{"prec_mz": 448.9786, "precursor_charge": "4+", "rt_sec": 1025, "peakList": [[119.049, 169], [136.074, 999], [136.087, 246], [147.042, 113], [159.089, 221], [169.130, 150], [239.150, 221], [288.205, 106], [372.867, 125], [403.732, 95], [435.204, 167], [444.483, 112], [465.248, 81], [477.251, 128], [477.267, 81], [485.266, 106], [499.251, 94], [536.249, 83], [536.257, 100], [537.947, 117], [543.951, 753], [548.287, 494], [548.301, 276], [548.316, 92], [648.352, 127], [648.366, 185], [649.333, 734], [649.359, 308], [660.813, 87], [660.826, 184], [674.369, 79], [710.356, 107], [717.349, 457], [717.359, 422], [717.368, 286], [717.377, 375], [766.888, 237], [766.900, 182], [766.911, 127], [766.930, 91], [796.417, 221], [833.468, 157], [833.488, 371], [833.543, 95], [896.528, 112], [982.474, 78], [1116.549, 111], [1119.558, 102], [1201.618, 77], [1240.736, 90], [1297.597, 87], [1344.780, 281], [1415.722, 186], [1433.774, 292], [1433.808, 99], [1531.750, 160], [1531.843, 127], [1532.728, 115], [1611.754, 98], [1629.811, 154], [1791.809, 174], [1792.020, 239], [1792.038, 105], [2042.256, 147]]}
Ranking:
1. YPVSARHWFTMERL: 99%
Calculated mass: 1791.8879 Da | Precursor mass error: -1.4 ppm | Bond coverage: 9 of 13 | From protein: V-type proton ATPase subunit S1 (ATP6AP1, Q15904) | Neutral mass: 1791.885 Da | Order not fixed by the main ion series: S4-R6, M11-E12, R13-L14
Matched peaks:
136.074,imm Y
136.087,y(2)-NH3^2
159.089,imm W
288.205,y(2)
435.204,int. WFT
444.483,precursor-H2O^4
499.251,b(8)^2
543.951,y(13)^3
548.287,y(4)
648.352,int. PVSARH
649.333,y(5)
674.369,b(6)
717.359,y(11)^2
766.888,y(12)^2
796.417,y(6)
982.474,y(7)
1119.558,y(8)
1415.722,y(11)-H2O
1532.728,y(12)
1629.811,y(13)

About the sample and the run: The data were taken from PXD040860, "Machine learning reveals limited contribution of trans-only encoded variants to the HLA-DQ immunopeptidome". Taxonomy: Homo sapiens. Sample conditions: run type: fraction series; strain: IHW09004; material: HLA-homozygous B lymphoblastoid cells; medium: RPMI with 15% fetal bovine serum and sodium pyruvate; extract: HLA-DQ-bound peptides (SPVL3 antibody affinity eluate); fraction: RP-HPLC fraction 23. The experiment did not involve protease digestion of the sample. Acquired on TripleTOF 5600.